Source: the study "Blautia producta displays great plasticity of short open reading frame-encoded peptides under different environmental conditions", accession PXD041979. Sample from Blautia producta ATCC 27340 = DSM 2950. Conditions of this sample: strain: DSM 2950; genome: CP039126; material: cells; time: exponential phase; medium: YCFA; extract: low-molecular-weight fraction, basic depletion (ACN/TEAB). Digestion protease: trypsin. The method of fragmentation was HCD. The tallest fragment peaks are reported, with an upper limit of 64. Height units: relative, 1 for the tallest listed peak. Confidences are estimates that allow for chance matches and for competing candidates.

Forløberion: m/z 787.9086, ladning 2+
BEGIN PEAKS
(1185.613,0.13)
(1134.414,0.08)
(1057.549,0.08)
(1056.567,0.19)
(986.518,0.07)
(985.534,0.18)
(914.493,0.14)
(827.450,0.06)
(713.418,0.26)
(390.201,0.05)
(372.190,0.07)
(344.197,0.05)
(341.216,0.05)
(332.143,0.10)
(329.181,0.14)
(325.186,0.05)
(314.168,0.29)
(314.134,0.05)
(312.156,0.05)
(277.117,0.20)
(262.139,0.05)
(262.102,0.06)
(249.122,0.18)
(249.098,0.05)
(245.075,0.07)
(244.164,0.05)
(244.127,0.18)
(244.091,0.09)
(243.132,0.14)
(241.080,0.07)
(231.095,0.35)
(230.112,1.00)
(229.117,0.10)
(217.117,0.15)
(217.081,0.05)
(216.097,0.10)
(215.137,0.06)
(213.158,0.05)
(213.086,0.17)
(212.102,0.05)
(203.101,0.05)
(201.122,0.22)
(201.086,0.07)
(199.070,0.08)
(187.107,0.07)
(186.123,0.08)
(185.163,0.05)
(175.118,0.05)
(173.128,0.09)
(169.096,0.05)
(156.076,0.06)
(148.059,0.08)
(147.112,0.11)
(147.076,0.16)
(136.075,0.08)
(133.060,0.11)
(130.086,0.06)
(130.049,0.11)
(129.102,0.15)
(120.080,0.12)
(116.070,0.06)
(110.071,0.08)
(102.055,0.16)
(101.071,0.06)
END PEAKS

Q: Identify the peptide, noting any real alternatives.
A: EFIEAASNPNLLEK - very strong

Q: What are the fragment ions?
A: 230.112: int. AAS; 314.168: int. IEA; 713.418: y6; 277.117: b2; 1056.567: y10; 985.534: y9; 249.122: a2; 102.055: a1; 129.102: y1-H2O; 914.493: y8; 1185.613: y11; 120.080: imm. F; 147.112: y1; 372.190: b3-H2O; 130.086: y1-NH3; 827.450: y7; 212.102: int. AAS-H2O; 341.216: int. NLL; 325.186: int. PNL; 390.201: b3

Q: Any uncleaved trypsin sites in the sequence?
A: Missed sites: 0.

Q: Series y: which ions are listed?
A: y1, y6, y7, y8, y9, y10 and y11.

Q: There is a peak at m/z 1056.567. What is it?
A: m/z 1056.567, ion y10, the last 10 residues (AASNPNLLEK), charge 1+.